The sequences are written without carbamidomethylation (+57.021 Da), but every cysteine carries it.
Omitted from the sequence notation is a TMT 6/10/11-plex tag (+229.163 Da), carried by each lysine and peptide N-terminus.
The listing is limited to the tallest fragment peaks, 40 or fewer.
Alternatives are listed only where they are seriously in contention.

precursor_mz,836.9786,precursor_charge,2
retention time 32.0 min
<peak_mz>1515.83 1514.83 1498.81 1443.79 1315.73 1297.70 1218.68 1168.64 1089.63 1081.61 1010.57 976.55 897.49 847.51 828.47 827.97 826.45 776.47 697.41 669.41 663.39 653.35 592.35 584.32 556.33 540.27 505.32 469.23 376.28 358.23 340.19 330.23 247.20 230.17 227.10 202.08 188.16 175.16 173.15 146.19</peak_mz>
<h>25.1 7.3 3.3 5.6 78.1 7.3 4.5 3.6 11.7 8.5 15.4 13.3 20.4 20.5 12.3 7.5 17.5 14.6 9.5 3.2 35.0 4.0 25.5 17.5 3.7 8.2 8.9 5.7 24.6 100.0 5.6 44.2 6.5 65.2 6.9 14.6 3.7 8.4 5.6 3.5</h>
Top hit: QPELEAIASEK
ID confidence: 99%
Elemental formula: C68[13C]8H127N15[15N]2O24 | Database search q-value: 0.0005 | Observed mass: 1671.943 Da | Order not fixed by the main ion series: none
Fragment ions:
ion	m/z
int PE	227.10
intact tag	230.17
a1	330.23
int PEL	340.19
b1	358.23
y1	376.28
int PELE	469.23
y2	505.32
int PELEA	540.27
a3	556.33
b3	584.32
y3	592.35
int PELEAI	653.35
y4	663.39
a4	669.41
b4	697.41
y5	776.47
b5	826.45
precursor-18(2+)	827.97
precursor-17(2+)	828.47
y6	847.51
b6	897.49
y7	976.55
b7	1010.57
b8	1081.61
y8	1089.63
b9	1168.64
y9	1218.68
y10	1315.73

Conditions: The origin of the sample is Chryseobacterium sp. P567. Experimental condition: strain: WX1; material: cells; time: 24 h; medium: doxycycline degradation medium. Proteins were proteolysed with trypsin. Acquisition: HCD on Orbitrap Exploris 480.